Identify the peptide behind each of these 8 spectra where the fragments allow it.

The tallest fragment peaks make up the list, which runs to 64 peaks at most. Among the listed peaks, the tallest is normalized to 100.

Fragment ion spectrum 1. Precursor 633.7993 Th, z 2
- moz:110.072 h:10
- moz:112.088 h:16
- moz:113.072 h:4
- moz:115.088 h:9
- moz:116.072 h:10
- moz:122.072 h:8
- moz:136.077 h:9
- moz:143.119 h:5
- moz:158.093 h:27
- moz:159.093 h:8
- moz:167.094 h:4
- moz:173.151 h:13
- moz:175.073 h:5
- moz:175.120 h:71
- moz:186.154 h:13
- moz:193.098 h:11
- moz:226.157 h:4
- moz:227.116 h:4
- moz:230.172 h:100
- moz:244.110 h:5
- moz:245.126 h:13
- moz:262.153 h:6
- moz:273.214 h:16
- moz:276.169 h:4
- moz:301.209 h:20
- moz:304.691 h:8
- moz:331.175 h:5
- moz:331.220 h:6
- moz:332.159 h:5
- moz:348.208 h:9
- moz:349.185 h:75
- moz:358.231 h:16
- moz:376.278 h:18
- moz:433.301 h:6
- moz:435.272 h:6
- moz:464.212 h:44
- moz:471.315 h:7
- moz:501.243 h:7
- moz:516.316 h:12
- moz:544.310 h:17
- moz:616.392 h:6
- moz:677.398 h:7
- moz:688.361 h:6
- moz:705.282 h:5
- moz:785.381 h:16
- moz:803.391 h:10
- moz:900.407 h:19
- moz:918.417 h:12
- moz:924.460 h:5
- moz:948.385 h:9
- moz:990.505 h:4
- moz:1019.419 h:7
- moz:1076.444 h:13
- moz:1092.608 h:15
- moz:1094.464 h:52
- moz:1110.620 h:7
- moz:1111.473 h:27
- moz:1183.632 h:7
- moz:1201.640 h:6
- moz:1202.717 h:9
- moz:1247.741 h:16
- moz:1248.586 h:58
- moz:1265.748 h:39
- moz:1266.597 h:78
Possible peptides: unidentified

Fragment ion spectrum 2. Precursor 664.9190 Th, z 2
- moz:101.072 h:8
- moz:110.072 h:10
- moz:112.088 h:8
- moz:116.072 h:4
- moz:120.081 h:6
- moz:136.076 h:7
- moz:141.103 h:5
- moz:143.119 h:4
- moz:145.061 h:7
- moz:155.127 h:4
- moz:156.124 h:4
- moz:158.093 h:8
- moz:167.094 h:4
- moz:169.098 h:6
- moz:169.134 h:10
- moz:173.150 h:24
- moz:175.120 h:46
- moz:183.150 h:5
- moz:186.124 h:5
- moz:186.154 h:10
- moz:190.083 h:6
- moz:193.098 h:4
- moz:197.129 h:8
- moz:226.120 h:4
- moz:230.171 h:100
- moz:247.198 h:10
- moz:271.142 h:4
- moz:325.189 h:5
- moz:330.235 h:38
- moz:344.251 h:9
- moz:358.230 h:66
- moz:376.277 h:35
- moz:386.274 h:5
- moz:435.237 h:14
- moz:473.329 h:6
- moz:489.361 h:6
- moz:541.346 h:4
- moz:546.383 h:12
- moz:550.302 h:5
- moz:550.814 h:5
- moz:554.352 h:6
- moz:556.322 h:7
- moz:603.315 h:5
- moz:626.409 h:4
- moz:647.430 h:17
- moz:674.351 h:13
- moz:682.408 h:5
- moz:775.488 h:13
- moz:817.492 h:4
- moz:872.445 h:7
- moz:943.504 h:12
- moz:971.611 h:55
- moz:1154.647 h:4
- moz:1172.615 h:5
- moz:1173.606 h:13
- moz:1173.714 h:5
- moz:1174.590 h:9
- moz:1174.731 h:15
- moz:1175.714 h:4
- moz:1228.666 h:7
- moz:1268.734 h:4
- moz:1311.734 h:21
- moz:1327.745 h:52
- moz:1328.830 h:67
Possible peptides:
  (tmt)-QPVQTGLK(tmt), 0.99
Peak assignments:
- moz:101.072 h:8 label:imm Q
- moz:110.072 h:10 label:?
- moz:112.088 h:8 label:?
- moz:116.072 h:4 label:?
- moz:120.081 h:6 label:?
- moz:136.076 h:7 label:?
- moz:141.103 h:5 label:?
- moz:143.119 h:4 label:?
- moz:145.061 h:7 label:?
- moz:155.127 h:4 label:?
- moz:156.124 h:4 label:?
- moz:158.093 h:8 label:?
- moz:167.094 h:4 label:?
- moz:169.098 h:6 label:?
- moz:169.134 h:10 label:?
- moz:173.150 h:24 label:?
- moz:175.120 h:46 label:?
- moz:183.150 h:5 label:?
- moz:186.124 h:5 label:?
- moz:186.154 h:10 label:?
- moz:190.083 h:6 label:?
- moz:193.098 h:4 label:?
- moz:197.129 h:8 label:?
- moz:226.120 h:4 label:?
- moz:230.171 h:100 label:whole tag
- moz:247.198 h:10 label:?
- moz:271.142 h:4 label:?
- moz:325.189 h:5 label:int PVQ
- moz:330.235 h:38 label:a1
- moz:344.251 h:9 label:?
- moz:358.230 h:66 label:b1
- moz:376.277 h:35 label:y1
- moz:386.274 h:5 label:?
- moz:435.237 h:14 label:?
- moz:473.329 h:6 label:?
- moz:489.361 h:6 label:y2
- moz:541.346 h:4 label:?
- moz:546.383 h:12 label:y3
- moz:550.302 h:5 label:?
- moz:550.814 h:5 label:?
- moz:554.352 h:6 label:b3
- moz:556.322 h:7 label:?
- moz:603.315 h:5 label:?
- moz:626.409 h:4 label:?
- moz:647.430 h:17 label:y4
- moz:674.351 h:13 label:?
- moz:682.408 h:5 label:b4
- moz:775.488 h:13 label:y5
- moz:817.492 h:4 label:?
- moz:872.445 h:7 label:?
- moz:943.504 h:12 label:?
- moz:971.611 h:55 label:y7
- moz:1154.647 h:4 label:?
- moz:1172.615 h:5 label:?
- moz:1173.606 h:13 label:?
- moz:1173.714 h:5 label:?
- moz:1174.590 h:9 label:?
- moz:1174.731 h:15 label:?
- moz:1175.714 h:4 label:?
- moz:1228.666 h:7 label:?
- moz:1268.734 h:4 label:?
- moz:1311.734 h:21 label:?
- moz:1327.745 h:52 label:?
- moz:1328.830 h:67 label:precursor

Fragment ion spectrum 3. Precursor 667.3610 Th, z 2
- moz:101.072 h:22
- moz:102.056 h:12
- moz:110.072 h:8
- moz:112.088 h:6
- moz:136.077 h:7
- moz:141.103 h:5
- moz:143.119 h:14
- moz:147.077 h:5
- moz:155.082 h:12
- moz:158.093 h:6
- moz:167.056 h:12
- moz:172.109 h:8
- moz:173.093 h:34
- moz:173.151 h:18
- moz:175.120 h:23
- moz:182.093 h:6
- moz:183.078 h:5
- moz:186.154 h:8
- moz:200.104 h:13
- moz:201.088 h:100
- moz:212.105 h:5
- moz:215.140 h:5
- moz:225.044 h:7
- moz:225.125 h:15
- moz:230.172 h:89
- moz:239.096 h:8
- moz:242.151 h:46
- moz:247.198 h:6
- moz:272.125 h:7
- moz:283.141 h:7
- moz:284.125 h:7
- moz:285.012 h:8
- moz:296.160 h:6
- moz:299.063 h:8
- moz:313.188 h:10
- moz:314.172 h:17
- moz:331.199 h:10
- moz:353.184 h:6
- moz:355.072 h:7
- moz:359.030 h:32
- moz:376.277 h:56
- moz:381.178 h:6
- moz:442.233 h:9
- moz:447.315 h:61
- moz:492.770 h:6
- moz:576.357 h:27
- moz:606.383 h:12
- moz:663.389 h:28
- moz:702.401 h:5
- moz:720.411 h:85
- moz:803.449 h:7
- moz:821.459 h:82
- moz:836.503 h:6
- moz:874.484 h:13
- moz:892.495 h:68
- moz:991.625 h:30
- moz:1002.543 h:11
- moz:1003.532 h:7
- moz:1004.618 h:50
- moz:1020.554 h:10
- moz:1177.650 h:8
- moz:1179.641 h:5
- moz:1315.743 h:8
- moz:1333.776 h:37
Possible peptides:
  AELQATGSEAK(tmt), 0.99
Peak assignments:
- moz:101.072 h:22 label:imm Q
- moz:102.056 h:12 label:imm E
- moz:110.072 h:8 label:?
- moz:112.088 h:6 label:?
- moz:136.077 h:7 label:?
- moz:141.103 h:5 label:?
- moz:143.119 h:14 label:?
- moz:147.077 h:5 label:?
- moz:155.082 h:12 label:?
- moz:158.093 h:6 label:?
- moz:167.056 h:12 label:?
- moz:172.109 h:8 label:int QA-CO
- moz:173.093 h:34 label:a2
- moz:173.151 h:18 label:?
- moz:175.120 h:23 label:?
- moz:182.093 h:6 label:?
- moz:183.078 h:5 label:b2-H2O
- moz:186.154 h:8 label:?
- moz:200.104 h:13 label:int QA
- moz:201.088 h:100 label:b2
- moz:212.105 h:5 label:?
- moz:215.140 h:5 label:?
- moz:225.044 h:7 label:?
- moz:225.125 h:15 label:?
- moz:230.172 h:89 label:whole tag
- moz:239.096 h:8 label:?
- moz:242.151 h:46 label:int LQ
- moz:247.198 h:6 label:?
- moz:272.125 h:7 label:?
- moz:283.141 h:7 label:?
- moz:284.125 h:7 label:?
- moz:285.012 h:8 label:?
- moz:296.160 h:6 label:b3-H2O
- moz:299.063 h:8 label:?
- moz:313.188 h:10 label:int LQA
- moz:314.172 h:17 label:b3
- moz:331.199 h:10 label:?
- moz:353.184 h:6 label:?
- moz:355.072 h:7 label:?
- moz:359.030 h:32 label:?
- moz:376.277 h:56 label:y1
- moz:381.178 h:6 label:?
- moz:442.233 h:9 label:b4
- moz:447.315 h:61 label:y2
- moz:492.770 h:6 label:?
- moz:576.357 h:27 label:y3
- moz:606.383 h:12 label:?
- moz:663.389 h:28 label:y4
- moz:702.401 h:5 label:y5-H2O
- moz:720.411 h:85 label:y5
- moz:803.449 h:7 label:y6-H2O
- moz:821.459 h:82 label:y6
- moz:836.503 h:6 label:?
- moz:874.484 h:13 label:y7-H2O
- moz:892.495 h:68 label:y7
- moz:991.625 h:30 label:?
- moz:1002.543 h:11 label:y8-H2O
- moz:1003.532 h:7 label:y8-NH3
- moz:1004.618 h:50 label:?
- moz:1020.554 h:10 label:y8
- moz:1177.650 h:8 label:?
- moz:1179.641 h:5 label:?
- moz:1315.743 h:8 label:?
- moz:1333.776 h:37 label:?

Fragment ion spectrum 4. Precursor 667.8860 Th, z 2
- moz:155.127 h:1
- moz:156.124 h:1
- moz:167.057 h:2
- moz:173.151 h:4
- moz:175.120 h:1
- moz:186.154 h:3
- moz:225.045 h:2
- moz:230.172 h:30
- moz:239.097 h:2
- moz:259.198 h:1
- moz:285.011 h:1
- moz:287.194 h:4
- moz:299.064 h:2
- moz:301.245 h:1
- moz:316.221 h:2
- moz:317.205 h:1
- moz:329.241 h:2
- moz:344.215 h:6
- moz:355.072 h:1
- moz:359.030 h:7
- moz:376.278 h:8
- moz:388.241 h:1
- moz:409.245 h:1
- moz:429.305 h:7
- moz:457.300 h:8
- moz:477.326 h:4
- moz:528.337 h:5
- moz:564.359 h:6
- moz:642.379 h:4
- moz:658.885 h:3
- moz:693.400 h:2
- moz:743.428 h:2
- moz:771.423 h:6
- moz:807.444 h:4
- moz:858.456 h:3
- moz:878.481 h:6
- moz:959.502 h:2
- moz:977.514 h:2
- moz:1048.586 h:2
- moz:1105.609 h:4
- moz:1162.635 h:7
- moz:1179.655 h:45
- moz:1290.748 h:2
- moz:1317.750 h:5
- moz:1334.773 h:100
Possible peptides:
  (tmt)-GGIANESTK(tmt), 0.99
Peak assignments:
- moz:155.127 h:1 label:?
- moz:156.124 h:1 label:?
- moz:167.057 h:2 label:?
- moz:173.151 h:4 label:?
- moz:175.120 h:1 label:?
- moz:186.154 h:3 label:?
- moz:225.045 h:2 label:?
- moz:230.172 h:30 label:whole tag
- moz:239.097 h:2 label:?
- moz:259.198 h:1 label:a1
- moz:285.011 h:1 label:?
- moz:287.194 h:4 label:b1
- moz:299.064 h:2 label:?
- moz:301.245 h:1 label:?
- moz:316.221 h:2 label:a2
- moz:317.205 h:1 label:?
- moz:329.241 h:2 label:?
- moz:344.215 h:6 label:b2
- moz:355.072 h:1 label:?
- moz:359.030 h:7 label:?
- moz:376.278 h:8 label:y1
- moz:388.241 h:1 label:?
- moz:409.245 h:1 label:?
- moz:429.305 h:7 label:a3
- moz:457.300 h:8 label:b3
- moz:477.326 h:4 label:y2
- moz:528.337 h:5 label:b4
- moz:564.359 h:6 label:y3
- moz:642.379 h:4 label:b5
- moz:658.885 h:3 label:precursor-H2O^2+
- moz:693.400 h:2 label:y4
- moz:743.428 h:2 label:a6
- moz:771.423 h:6 label:b6
- moz:807.444 h:4 label:y5
- moz:858.456 h:3 label:b7
- moz:878.481 h:6 label:y6
- moz:959.502 h:2 label:b8
- moz:977.514 h:2 label:?
- moz:1048.586 h:2 label:y8
- moz:1105.609 h:4 label:?
- moz:1162.635 h:7 label:?
- moz:1179.655 h:45 label:?
- moz:1290.748 h:2 label:?
- moz:1317.750 h:5 label:?
- moz:1334.773 h:100 label:precursor

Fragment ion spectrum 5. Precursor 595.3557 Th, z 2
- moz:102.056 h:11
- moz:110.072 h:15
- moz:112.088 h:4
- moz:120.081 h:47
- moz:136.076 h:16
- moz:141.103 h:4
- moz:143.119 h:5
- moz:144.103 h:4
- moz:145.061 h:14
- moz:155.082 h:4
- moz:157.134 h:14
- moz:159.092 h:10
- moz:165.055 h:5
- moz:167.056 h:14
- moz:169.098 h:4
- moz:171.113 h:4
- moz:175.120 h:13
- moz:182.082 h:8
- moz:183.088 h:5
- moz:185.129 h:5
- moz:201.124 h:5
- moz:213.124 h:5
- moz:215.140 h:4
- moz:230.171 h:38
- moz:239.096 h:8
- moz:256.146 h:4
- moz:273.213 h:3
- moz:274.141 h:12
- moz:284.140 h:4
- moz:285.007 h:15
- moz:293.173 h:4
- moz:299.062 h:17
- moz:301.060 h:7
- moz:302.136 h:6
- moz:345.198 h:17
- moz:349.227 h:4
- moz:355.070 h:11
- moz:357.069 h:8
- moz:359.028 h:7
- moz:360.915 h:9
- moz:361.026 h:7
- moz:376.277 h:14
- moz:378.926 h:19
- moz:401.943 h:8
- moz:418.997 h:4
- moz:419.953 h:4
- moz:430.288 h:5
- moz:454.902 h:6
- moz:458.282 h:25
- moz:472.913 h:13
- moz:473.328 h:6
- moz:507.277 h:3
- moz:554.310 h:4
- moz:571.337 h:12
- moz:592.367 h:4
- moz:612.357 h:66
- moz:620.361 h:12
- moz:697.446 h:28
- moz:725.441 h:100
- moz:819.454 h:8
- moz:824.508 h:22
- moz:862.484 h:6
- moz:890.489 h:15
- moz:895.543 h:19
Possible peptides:
  (tmt)-DLPGIVAIY, 0.99
Peak assignments:
- moz:102.056 h:11 label:?
- moz:110.072 h:15 label:?
- moz:112.088 h:4 label:?
- moz:120.081 h:47 label:?
- moz:136.076 h:16 label:imm Y
- moz:141.103 h:4 label:?
- moz:143.119 h:5 label:?
- moz:144.103 h:4 label:?
- moz:145.061 h:14 label:?
- moz:155.082 h:4 label:?
- moz:157.134 h:14 label:?
- moz:159.092 h:10 label:?
- moz:165.055 h:5 label:?
- moz:167.056 h:14 label:?
- moz:169.098 h:4 label:?
- moz:171.113 h:4 label:?
- moz:175.120 h:13 label:?
- moz:182.082 h:8 label:y1
- moz:183.088 h:5 label:?
- moz:185.129 h:5 label:?
- moz:201.124 h:5 label:?
- moz:213.124 h:5 label:?
- moz:215.140 h:4 label:?
- moz:230.171 h:38 label:whole tag
- moz:239.096 h:8 label:?
- moz:256.146 h:4 label:?
- moz:273.213 h:3 label:?
- moz:274.141 h:12 label:?
- moz:284.140 h:4 label:?
- moz:285.007 h:15 label:?
- moz:293.173 h:4 label:?
- moz:299.062 h:17 label:?
- moz:301.060 h:7 label:?
- moz:302.136 h:6 label:?
- moz:345.198 h:17 label:b1
- moz:349.227 h:4 label:?
- moz:355.070 h:11 label:?
- moz:357.069 h:8 label:?
- moz:359.028 h:7 label:?
- moz:360.915 h:9 label:?
- moz:361.026 h:7 label:?
- moz:376.277 h:14 label:?
- moz:378.926 h:19 label:?
- moz:401.943 h:8 label:?
- moz:418.997 h:4 label:?
- moz:419.953 h:4 label:?
- moz:430.288 h:5 label:a2
- moz:454.902 h:6 label:?
- moz:458.282 h:25 label:b2
- moz:472.913 h:13 label:?
- moz:473.328 h:6 label:?
- moz:507.277 h:3 label:?
- moz:554.310 h:4 label:?
- moz:571.337 h:12 label:?
- moz:592.367 h:4 label:?
- moz:612.357 h:66 label:b4
- moz:620.361 h:12 label:?
- moz:697.446 h:28 label:a5
- moz:725.441 h:100 label:b5
- moz:819.454 h:8 label:?
- moz:824.508 h:22 label:b6
- moz:862.484 h:6 label:?
- moz:890.489 h:15 label:?
- moz:895.543 h:19 label:b7

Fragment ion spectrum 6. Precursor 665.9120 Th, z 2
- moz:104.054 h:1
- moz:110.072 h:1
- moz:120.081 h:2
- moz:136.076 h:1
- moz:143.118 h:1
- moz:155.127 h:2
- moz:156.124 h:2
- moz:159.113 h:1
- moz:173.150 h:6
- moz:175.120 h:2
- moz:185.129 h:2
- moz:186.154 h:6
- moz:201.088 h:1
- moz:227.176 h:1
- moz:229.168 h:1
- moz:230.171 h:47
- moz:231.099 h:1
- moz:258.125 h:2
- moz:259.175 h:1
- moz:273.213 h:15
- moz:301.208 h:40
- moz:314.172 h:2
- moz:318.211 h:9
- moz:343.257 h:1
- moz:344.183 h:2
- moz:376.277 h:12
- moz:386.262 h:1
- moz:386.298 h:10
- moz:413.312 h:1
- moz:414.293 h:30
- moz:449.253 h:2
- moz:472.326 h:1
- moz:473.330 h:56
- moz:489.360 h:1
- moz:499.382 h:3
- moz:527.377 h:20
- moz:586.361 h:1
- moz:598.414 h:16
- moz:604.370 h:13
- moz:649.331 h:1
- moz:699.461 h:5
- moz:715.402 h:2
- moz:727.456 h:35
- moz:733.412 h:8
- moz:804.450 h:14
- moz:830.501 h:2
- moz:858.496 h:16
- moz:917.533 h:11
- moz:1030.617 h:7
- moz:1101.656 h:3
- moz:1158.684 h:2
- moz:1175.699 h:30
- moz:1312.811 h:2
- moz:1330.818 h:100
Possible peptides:
  (tmt)-AILAEMPK(tmt), 0.99
Peak assignments:
- moz:104.054 h:1 label:imm M
- moz:110.072 h:1 label:?
- moz:120.081 h:2 label:?
- moz:136.076 h:1 label:?
- moz:143.118 h:1 label:?
- moz:155.127 h:2 label:?
- moz:156.124 h:2 label:?
- moz:159.113 h:1 label:?
- moz:173.150 h:6 label:?
- moz:175.120 h:2 label:?
- moz:185.129 h:2 label:int LA
- moz:186.154 h:6 label:?
- moz:201.088 h:1 label:int AE
- moz:227.176 h:1 label:int IL
- moz:229.168 h:1 label:?
- moz:230.171 h:47 label:whole tag
- moz:231.099 h:1 label:?
- moz:258.125 h:2 label:?
- moz:259.175 h:1 label:?
- moz:273.213 h:15 label:a1
- moz:301.208 h:40 label:b1
- moz:314.172 h:2 label:int LAE
- moz:318.211 h:9 label:?
- moz:343.257 h:1 label:?
- moz:344.183 h:2 label:?
- moz:376.277 h:12 label:y1
- moz:386.262 h:1 label:?
- moz:386.298 h:10 label:a2
- moz:413.312 h:1 label:?
- moz:414.293 h:30 label:b2
- moz:449.253 h:2 label:?
- moz:472.326 h:1 label:?
- moz:473.330 h:56 label:y2
- moz:489.360 h:1 label:?
- moz:499.382 h:3 label:a3
- moz:527.377 h:20 label:b3
- moz:586.361 h:1 label:y3-H2O
- moz:598.414 h:16 label:b4
- moz:604.370 h:13 label:y3
- moz:649.331 h:1 label:?
- moz:699.461 h:5 label:a5
- moz:715.402 h:2 label:y4-H2O
- moz:727.456 h:35 label:b5
- moz:733.412 h:8 label:y4
- moz:804.450 h:14 label:y5
- moz:830.501 h:2 label:a6
- moz:858.496 h:16 label:b6
- moz:917.533 h:11 label:y6
- moz:1030.617 h:7 label:y7
- moz:1101.656 h:3 label:?
- moz:1158.684 h:2 label:?
- moz:1175.699 h:30 label:?
- moz:1312.811 h:2 label:?
- moz:1330.818 h:100 label:precursor

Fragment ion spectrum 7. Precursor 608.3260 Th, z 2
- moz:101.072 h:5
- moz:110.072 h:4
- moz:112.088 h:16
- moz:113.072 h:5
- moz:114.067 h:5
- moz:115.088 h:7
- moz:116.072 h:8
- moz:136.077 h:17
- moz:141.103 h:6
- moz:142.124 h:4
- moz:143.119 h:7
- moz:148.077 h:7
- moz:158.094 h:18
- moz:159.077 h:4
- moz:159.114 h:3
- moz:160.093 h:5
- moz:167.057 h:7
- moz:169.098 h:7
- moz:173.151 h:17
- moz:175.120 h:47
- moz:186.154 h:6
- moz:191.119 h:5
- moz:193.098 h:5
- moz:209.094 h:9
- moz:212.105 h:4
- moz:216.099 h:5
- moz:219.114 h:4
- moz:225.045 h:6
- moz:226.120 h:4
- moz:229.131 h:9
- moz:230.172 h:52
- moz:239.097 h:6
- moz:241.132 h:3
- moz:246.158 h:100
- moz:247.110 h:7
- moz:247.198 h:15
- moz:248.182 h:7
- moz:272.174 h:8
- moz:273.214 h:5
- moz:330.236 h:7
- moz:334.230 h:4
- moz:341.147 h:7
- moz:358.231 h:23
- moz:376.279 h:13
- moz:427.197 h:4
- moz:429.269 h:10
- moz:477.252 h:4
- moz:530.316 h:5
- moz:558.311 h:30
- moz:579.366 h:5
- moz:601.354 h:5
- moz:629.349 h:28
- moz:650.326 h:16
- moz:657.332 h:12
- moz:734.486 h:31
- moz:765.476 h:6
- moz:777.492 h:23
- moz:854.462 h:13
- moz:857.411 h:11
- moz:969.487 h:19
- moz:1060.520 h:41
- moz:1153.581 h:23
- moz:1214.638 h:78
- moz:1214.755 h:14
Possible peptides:
  (tmt)-QAEAPAGDAR with an M+1 precursor, 0.90
Peak assignments:
- moz:101.072 h:5 label:imm Q
- moz:110.072 h:4 label:?
- moz:112.088 h:16 label:imm R-NH3
- moz:113.072 h:5 label:?
- moz:114.067 h:5 label:?
- moz:115.088 h:7 label:?
- moz:116.072 h:8 label:?
- moz:136.077 h:17 label:?
- moz:141.103 h:6 label:?
- moz:142.124 h:4 label:?
- moz:143.119 h:7 label:?
- moz:148.077 h:7 label:?
- moz:158.094 h:18 label:y1-NH3
- moz:159.077 h:4 label:?
- moz:159.114 h:3 label:?
- moz:160.093 h:5 label:?
- moz:167.057 h:7 label:?
- moz:169.098 h:7 label:?
- moz:173.151 h:17 label:?
- moz:175.120 h:47 label:y1
- moz:186.154 h:6 label:?
- moz:191.119 h:5 label:?
- moz:193.098 h:5 label:?
- moz:209.094 h:9 label:?
- moz:212.105 h:4 label:?
- moz:216.099 h:5 label:?
- moz:219.114 h:4 label:?
- moz:225.045 h:6 label:?
- moz:226.120 h:4 label:int PAG
- moz:229.131 h:9 label:y2-NH3
- moz:230.172 h:52 label:whole tag
- moz:239.097 h:6 label:?
- moz:241.132 h:3 label:?
- moz:246.158 h:100 label:y2
- moz:247.110 h:7 label:?
- moz:247.198 h:15 label:?
- moz:248.182 h:7 label:?
- moz:272.174 h:8 label:?
- moz:273.214 h:5 label:?
- moz:330.236 h:7 label:a1
- moz:334.230 h:4 label:?
- moz:341.147 h:7 label:int PAGD
- moz:358.231 h:23 label:b1
- moz:376.279 h:13 label:?
- moz:427.197 h:4 label:?
- moz:429.269 h:10 label:b2
- moz:477.252 h:4 label:?
- moz:530.316 h:5 label:a3
- moz:558.311 h:30 label:b3
- moz:579.366 h:5 label:?
- moz:601.354 h:5 label:a4
- moz:629.349 h:28 label:b4
- moz:650.326 h:16 label:?
- moz:657.332 h:12 label:y7
- moz:734.486 h:31 label:?
- moz:765.476 h:6 label:?
- moz:777.492 h:23 label:?
- moz:854.462 h:13 label:b7
- moz:857.411 h:11 label:y9
- moz:969.487 h:19 label:b8
- moz:1060.520 h:41 label:?
- moz:1153.581 h:23 label:?
- moz:1214.638 h:78 label:precursor
- moz:1214.755 h:14 label:?

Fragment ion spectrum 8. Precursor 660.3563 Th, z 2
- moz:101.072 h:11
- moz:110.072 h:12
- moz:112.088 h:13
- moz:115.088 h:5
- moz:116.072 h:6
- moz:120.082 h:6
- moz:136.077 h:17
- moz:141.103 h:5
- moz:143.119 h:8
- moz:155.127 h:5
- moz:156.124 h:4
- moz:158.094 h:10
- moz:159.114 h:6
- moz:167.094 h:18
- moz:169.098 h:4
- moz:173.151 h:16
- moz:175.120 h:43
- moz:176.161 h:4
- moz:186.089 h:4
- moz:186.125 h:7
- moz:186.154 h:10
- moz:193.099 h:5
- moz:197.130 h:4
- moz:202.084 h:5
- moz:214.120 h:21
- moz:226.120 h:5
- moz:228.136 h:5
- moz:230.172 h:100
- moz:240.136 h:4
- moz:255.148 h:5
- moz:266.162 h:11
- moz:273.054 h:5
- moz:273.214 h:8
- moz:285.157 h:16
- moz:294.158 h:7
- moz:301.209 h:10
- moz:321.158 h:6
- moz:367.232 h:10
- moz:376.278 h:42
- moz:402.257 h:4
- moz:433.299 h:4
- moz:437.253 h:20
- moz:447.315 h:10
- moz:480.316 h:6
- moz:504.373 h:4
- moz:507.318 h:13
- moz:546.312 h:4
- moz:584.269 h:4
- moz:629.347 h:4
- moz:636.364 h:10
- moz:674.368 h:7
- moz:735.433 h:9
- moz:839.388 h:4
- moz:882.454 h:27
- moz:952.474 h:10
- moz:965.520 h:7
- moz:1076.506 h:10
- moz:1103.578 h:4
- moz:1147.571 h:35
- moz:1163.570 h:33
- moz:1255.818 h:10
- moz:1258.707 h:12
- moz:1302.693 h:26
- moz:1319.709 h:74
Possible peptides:
  (tmt)-HLSAEDVYR with an M+1 precursor, 0.95
Peak assignments:
- moz:101.072 h:11 label:?
- moz:110.072 h:12 label:imm H
- moz:112.088 h:13 label:imm R-NH3
- moz:115.088 h:5 label:?
- moz:116.072 h:6 label:?
- moz:120.082 h:6 label:?
- moz:136.077 h:17 label:imm Y
- moz:141.103 h:5 label:?
- moz:143.119 h:8 label:?
- moz:155.127 h:5 label:?
- moz:156.124 h:4 label:?
- moz:158.094 h:10 label:y1-NH3
- moz:159.114 h:6 label:?
- moz:167.094 h:18 label:?
- moz:169.098 h:4 label:?
- moz:173.151 h:16 label:?
- moz:175.120 h:43 label:y1
- moz:176.161 h:4 label:?
- moz:186.089 h:4 label:?
- moz:186.125 h:7 label:?
- moz:186.154 h:10 label:?
- moz:193.099 h:5 label:?
- moz:197.130 h:4 label:?
- moz:202.084 h:5 label:?
- moz:214.120 h:21 label:?
- moz:226.120 h:5 label:?
- moz:228.136 h:5 label:?
- moz:230.172 h:100 label:whole tag
- moz:240.136 h:4 label:?
- moz:255.148 h:5 label:?
- moz:266.162 h:11 label:?
- moz:273.054 h:5 label:?
- moz:273.214 h:8 label:?
- moz:285.157 h:16 label:?
- moz:294.158 h:7 label:?
- moz:301.209 h:10 label:?
- moz:321.158 h:6 label:y2-NH3
- moz:367.232 h:10 label:b1
- moz:376.278 h:42 label:?
- moz:402.257 h:4 label:?
- moz:433.299 h:4 label:?
- moz:437.253 h:20 label:y3
- moz:447.315 h:10 label:?
- moz:480.316 h:6 label:b2
- moz:504.373 h:4 label:?
- moz:507.318 h:13 label:?
- moz:546.312 h:4 label:?
- moz:584.269 h:4 label:?
- moz:629.347 h:4 label:?
- moz:636.364 h:10 label:?
- moz:674.368 h:7 label:?
- moz:735.433 h:9 label:?
- moz:839.388 h:4 label:y7
- moz:882.454 h:27 label:b6
- moz:952.474 h:10 label:y8
- moz:965.520 h:7 label:?
- moz:1076.506 h:10 label:?
- moz:1103.578 h:4 label:?
- moz:1147.571 h:35 label:?
- moz:1163.570 h:33 label:?
- moz:1255.818 h:10 label:?
- moz:1258.707 h:12 label:?
- moz:1302.693 h:26 label:?
- moz:1319.709 h:74 label:?

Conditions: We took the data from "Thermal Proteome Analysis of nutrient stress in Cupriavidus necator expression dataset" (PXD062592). Source species: Cupriavidus necator H16. The peptides come from proteins digested with trypsin. Tandem mass spectra were obtained on Q Exactive. Multiply charged fragments may be listed at their singly charged m/z, since the data were charge-deconvoluted.